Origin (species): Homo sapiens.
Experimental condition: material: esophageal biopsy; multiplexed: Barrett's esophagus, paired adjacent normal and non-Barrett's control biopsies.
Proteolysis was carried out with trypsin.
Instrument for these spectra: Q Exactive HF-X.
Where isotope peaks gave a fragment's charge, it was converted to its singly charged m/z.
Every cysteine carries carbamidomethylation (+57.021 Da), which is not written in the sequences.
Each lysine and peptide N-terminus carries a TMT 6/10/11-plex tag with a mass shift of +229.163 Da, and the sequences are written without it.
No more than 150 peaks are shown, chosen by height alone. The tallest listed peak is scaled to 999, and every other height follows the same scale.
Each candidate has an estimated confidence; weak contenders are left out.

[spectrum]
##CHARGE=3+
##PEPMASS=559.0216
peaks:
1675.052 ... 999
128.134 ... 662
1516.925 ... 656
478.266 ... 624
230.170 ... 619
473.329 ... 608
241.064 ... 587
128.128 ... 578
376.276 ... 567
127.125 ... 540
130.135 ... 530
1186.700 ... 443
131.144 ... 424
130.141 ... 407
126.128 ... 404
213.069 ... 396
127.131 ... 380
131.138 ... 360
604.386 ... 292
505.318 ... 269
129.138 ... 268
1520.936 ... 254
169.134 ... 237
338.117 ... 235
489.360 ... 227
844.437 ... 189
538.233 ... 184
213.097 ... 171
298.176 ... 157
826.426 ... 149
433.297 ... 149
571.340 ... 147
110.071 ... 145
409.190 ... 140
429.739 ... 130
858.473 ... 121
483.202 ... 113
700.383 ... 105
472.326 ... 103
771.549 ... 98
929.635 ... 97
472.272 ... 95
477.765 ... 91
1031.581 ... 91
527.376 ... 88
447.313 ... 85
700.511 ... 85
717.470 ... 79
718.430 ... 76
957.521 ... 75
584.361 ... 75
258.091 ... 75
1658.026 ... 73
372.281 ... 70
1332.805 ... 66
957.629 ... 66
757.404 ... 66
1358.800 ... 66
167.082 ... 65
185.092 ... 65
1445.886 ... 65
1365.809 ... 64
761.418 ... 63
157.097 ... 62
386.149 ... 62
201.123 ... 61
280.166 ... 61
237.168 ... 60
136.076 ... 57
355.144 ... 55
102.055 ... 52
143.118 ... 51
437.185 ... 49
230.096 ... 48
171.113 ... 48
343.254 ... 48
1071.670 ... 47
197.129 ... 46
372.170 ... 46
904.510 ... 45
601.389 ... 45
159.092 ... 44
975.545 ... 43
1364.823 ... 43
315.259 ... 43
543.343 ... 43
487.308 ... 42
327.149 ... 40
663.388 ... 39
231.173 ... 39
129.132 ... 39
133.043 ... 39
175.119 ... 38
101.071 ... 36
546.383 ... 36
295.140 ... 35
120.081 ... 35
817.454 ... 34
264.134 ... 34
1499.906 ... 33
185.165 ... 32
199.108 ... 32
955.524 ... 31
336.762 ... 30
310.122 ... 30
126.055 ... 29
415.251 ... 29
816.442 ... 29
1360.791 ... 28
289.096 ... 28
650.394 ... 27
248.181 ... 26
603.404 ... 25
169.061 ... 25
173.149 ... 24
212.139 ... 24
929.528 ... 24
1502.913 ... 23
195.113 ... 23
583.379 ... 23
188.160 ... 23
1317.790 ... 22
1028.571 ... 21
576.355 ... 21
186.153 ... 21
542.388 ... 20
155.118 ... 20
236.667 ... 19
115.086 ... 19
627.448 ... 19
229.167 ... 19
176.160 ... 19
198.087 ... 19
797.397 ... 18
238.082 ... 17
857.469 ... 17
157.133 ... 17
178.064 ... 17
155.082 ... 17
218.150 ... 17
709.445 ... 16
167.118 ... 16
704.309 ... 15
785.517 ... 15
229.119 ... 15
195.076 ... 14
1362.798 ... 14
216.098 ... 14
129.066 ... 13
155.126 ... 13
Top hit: LKAWNDIK
Estimated confidence: very strong
Also possible: n/a
Mods: only the fixed ones
Molecular formula: C70[13C]12H134N15[15N]3O18
Calculated monoisotopic mass: 1674.0437 Da
Protein: Large ribosomal subunit protein uL4 (RPL4, P36578)
Residues: 174-181
Organism: Homo sapiens
Observed mass: 1674.043 Da
Residues the ladder does not order: none
Fragment ions: 126.128 reporter, 127.125 reporter, 127.131 reporter, 128.128 reporter, 128.134 reporter, 129.132 reporter, 129.138 reporter, 130.135 reporter, 130.141 reporter, 131.138 reporter, 131.144 reporter, 159.092 imm. W, 230.170 cleaved tag, 231.173 cleaved tag M+1, 315.259 a1, 343.254 b1, 376.276 y1, 489.360 y2, 604.386 y3, 650.394 b7++, 700.511 b2, 718.430 y4, 771.549 b3, 904.510 y5, 929.635 a4, 957.629 b4, 975.545 y6, 1071.670 b5, 1186.700 b6, 1332.805 y7, 1675.052 prec